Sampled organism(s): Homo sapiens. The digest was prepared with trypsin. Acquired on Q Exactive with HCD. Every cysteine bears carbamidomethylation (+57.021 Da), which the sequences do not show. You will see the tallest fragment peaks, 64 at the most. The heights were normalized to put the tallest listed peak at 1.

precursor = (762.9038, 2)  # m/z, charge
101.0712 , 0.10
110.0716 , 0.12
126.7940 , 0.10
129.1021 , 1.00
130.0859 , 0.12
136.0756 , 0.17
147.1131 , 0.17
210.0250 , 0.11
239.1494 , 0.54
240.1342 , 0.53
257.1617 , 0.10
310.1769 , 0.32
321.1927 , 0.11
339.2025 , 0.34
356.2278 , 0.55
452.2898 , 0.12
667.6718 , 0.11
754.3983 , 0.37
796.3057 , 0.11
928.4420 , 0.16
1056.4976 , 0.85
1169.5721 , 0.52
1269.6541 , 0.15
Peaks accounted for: a1 101.07 | y1-H2O 129.10 | y1-NH3 130.09 | immonium Y 136.08 | y1 147.11 | b2-H2O 239.15 | b2-NH3 240.13 | b2 257.16 | y2 310.18 | b3-NH3 339.20 | b3 356.23 | b4-NH3 452.29 | precursor-NH3++ 754.40 | y8 928.44 | y10 1056.50 | y11 1169.57
Top candidate: QKVIGAGEFGEVYK
Confidence in the match: probable, 90%
Mods: none | Formula: C70H109N17O21 | Precursor mass error: -3.5 ppm | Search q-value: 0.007 | Protein match: Ephrin type-A receptor 2 (EPHA2, P29317) | Protein's organism: Homo sapiens | Measured neutral mass: 1523.793 Da | Order not shown by the fragments: Q1-K2, G5-A6, G7-V12